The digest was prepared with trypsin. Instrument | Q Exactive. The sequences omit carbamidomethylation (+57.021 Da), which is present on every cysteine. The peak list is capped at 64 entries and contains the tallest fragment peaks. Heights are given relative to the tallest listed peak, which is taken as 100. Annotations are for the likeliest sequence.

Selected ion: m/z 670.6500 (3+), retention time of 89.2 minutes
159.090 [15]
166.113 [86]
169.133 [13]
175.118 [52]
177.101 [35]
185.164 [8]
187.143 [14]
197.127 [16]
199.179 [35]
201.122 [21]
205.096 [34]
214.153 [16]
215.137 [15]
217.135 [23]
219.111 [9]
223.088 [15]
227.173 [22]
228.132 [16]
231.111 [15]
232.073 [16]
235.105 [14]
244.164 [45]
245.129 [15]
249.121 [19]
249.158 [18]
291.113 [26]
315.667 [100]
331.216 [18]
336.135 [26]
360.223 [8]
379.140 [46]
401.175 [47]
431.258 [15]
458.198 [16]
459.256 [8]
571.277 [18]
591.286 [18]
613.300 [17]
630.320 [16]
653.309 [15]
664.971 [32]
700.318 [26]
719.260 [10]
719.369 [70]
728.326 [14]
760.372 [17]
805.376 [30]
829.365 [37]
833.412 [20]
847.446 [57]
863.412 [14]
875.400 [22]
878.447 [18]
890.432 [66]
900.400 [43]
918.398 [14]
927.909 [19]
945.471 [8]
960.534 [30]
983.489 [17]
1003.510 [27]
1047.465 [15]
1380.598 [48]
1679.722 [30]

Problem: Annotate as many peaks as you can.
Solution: y5++ 315.667, y2++ 166.113, y1 175.118, b12 1380.598, b3 401.175, b8 900.400, b7 829.365, parent-NH3+++ 664.971, y14++ 805.376, b15 1679.722, b6 700.318, y7-NH3 875.400, y2 331.216, b5 571.277, y10++ 591.286, y5-NH3 613.300, b4 458.198, y5 630.320, b9 1047.465, y6-NH3 728.326, b16++ 918.398, int. AF 219.111

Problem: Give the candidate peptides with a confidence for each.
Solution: REDGIEEAFAFDSPDRR [firm, 99%]